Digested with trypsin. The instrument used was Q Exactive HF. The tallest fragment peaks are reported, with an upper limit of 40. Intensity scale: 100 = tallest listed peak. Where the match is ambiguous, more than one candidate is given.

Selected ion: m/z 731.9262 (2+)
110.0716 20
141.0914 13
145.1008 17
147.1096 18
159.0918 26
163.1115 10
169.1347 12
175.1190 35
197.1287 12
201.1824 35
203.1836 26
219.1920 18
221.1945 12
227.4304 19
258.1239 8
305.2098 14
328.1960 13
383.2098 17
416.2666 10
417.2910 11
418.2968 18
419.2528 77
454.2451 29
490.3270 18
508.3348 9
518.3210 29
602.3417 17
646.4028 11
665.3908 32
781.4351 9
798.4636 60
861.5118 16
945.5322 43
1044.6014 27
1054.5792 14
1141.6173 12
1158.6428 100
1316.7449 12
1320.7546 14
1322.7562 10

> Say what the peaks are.
175.12 [y1 +R]; 416.27 [y4 +ALG]; 602.34 [y5 +W]; 798.46 [y7 +PV]; 945.53 [y8 +F]; 1044.60 [y9 +V]; 419.25 [b1 +(itraq8)-N]; 518.32 [b2 +V]; 665.39 [b3 +F]; 861.51 [b5 +PV]; 328.20 [y3-NH3]; 781.44 [y7-NH3]; 490.33 [a2]; 169.13 [int(PV-CO)]; 197.13 [int(PV)]; 258.12 [int(WA)]; 383.21 [int(PVW)]; 454.25 [int(PVWA)]; 159.09 [imm. W]

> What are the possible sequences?
1. (itraq8)-NVFPVWALGR (0.99)